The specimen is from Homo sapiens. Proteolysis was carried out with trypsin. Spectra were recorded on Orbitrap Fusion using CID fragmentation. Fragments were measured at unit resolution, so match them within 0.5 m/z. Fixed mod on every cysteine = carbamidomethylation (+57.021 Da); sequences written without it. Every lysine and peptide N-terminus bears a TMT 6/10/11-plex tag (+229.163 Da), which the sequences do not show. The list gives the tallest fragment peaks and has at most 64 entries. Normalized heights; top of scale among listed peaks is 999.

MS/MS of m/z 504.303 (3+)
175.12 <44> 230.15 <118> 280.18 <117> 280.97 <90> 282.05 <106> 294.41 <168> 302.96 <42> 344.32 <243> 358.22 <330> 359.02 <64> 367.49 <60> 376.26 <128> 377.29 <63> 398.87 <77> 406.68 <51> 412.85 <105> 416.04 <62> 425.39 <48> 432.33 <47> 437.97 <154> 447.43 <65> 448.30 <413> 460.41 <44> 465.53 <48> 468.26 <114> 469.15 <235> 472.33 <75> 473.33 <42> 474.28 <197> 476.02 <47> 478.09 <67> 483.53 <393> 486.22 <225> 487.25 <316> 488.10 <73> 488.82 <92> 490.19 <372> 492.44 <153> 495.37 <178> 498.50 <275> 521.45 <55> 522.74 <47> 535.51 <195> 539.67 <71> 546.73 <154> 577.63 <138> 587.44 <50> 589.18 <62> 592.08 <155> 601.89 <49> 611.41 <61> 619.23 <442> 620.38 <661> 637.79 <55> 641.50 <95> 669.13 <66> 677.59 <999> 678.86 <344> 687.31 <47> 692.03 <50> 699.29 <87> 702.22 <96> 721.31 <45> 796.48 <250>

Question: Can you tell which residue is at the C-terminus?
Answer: R, arginine.

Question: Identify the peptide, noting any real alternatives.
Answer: KQPPCLGPR
Reliability: 99%
Next best: -

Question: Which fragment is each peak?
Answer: 620.38: b7++, 358.22: b2++, 498.50: precursor-H2O+++, 796.48: y7, 535.51: b5++, 294.41: b1++, 592.08: b6++, 699.29: y6, 398.87: y7++, 669.13: b8++, 587.44: b1, 175.12: y1

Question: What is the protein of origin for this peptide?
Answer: Glycolipid transfer protein domain-containing protein 2 (GLTPD2, A6NH11), residues 71 to 79.

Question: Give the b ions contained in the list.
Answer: b1, b2, b5, b6, b7 and b8.

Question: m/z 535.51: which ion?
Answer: m/z 535.51, ion b5++, the first 5 residues (KQPPC), charge 2+.